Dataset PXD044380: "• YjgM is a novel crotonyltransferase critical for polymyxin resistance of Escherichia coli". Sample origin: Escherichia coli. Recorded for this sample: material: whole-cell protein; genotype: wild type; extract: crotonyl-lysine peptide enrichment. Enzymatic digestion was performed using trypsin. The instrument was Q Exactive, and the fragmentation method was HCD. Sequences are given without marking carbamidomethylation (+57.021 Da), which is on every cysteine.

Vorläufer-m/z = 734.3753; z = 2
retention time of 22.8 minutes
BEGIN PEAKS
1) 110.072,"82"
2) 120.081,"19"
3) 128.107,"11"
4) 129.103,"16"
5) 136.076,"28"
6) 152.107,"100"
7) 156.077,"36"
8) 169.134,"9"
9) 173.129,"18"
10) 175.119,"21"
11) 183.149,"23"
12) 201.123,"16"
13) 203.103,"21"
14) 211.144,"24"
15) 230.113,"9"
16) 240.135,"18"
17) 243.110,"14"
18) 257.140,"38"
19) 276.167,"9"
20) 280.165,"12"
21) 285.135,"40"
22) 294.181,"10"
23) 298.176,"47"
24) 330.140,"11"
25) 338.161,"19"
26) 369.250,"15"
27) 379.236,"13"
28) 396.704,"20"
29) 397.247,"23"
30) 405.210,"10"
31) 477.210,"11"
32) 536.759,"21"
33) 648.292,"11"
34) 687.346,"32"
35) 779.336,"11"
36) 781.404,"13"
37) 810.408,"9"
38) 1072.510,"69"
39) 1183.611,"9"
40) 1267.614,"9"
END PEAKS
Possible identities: {"HFAATGK(cr)PLFSSH": "probable"}
Mods: crotonylation on K7 | Chemical formula: C69H98N18O18 | Theoretical neutral mass: 1466.7306 Da | Matched intensity: 36% | Bond coverage: 6 of 12 | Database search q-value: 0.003 | Protein's organism: Escherichia coli | Termini: one end was not made by the enzyme | Stretches of unproven order: H1-F2, A3-K7, P8-L9
Explained peaks: 156.077 = y1, 243.110 = y2, 330.140 = y3, 477.210 = y4, 687.346 = y6, 1183.611 = y11, 285.135 = b2, 781.404 = b7, 338.161 = b3-H2O, 257.140 = a2, 230.113 = int. ATG, 110.072 = imm(H), 120.081 = imm(F)